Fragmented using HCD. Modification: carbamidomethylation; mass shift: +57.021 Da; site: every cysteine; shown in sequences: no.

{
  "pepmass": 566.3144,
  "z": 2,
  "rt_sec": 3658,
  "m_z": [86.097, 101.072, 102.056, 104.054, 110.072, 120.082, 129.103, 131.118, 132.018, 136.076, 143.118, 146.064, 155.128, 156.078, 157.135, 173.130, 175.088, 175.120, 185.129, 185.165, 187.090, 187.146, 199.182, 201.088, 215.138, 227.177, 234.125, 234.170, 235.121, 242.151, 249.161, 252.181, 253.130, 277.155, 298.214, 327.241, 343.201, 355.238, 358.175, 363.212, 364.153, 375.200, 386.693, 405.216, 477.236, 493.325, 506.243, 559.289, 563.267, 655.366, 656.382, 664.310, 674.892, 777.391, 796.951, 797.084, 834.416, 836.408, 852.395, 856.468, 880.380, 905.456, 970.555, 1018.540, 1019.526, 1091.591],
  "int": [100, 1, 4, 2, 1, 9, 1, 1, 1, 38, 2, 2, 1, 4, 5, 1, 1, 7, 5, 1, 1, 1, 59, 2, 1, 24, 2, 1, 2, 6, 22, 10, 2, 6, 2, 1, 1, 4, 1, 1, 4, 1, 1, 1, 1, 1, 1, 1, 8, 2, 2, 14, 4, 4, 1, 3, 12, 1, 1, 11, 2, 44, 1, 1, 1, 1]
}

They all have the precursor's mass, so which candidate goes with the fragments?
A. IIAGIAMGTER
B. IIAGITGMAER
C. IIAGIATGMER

B; IIAGITGMAER.

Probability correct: 99%
Interpreted peaks:
* 86.10 = imm. L/I
* 102.06 = imm. E
* 104.05 = imm. M
* 157.14 = internal IA-CO
* 175.12 = y1
* 185.13 = internal IA
* 187.15 = internal IT-CO
* 199.18 = a2
* 201.09 = internal AE
* 215.14 = internal IT
* 227.18 = b2
* 242.15 = internal IAG
* 298.21 = b3
* 327.24 = a4
* 343.20 = internal AGIT
* 355.24 = b4
* 358.18 = y3-NH3
* 375.20 = y3
* 506.24 = y4
* 563.27 = y5
* 664.31 = y6
* 777.39 = y7
* 834.42 = y8
* 905.46 = y9
* 1018.54 = y10